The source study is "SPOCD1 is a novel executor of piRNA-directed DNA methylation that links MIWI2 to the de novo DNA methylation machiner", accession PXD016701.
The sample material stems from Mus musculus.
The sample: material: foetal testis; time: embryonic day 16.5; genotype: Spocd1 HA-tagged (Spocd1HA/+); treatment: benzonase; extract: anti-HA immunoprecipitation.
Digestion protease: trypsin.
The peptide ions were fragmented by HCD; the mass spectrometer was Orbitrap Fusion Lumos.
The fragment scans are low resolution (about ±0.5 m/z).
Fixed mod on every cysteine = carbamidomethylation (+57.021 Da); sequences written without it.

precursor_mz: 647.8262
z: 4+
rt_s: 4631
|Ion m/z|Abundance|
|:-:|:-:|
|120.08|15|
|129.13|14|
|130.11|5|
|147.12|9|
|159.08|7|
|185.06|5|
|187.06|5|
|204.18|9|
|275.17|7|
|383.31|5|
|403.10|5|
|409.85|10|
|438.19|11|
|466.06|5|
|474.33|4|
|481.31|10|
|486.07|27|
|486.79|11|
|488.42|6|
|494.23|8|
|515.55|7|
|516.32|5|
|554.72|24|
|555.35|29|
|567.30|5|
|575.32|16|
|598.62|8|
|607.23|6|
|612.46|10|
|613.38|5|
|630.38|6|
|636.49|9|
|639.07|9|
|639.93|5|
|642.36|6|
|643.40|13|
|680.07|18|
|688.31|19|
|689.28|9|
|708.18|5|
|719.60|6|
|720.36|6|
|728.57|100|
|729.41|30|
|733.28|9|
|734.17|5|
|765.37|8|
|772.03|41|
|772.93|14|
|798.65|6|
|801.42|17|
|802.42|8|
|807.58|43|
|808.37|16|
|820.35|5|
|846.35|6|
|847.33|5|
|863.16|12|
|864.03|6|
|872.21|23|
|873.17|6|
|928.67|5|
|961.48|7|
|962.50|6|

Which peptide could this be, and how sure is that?
LKNCGCLEASPSLEQLREENLK
Probability: 0.99

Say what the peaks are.
147.12 y1, 636.49 y10(2+), 680.07 y11(2+), 728.57 y12(2+), 772.03 y13(2+), 807.58 y14(2+), 872.21 y15(2+), 928.67 y16(2+), 733.28 b6, 846.35 b7, 567.30 b10(2+), 129.13 y1-H2O, 863.16 y15-H2O(2+), 555.35 b5-H2O, 486.07 y12(3+) or y4-NH3, 643.40 p-H2O(4+), 734.17 b6 13C

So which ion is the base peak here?
That peak, m/z 728.57, is y12(2+): the last 12 residues (PSLEQLREENLK), charge 2+.

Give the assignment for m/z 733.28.
The ion observed at m/z 733.28 is b6. It represents the first 6 residues (LKNCGC), charge 1+.

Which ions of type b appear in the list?
b6, b7 and b10.

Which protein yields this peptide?
Arginine--tRNA ligase, cytoplasmic (Rars1, Q9D0I9), residues 29 to 50.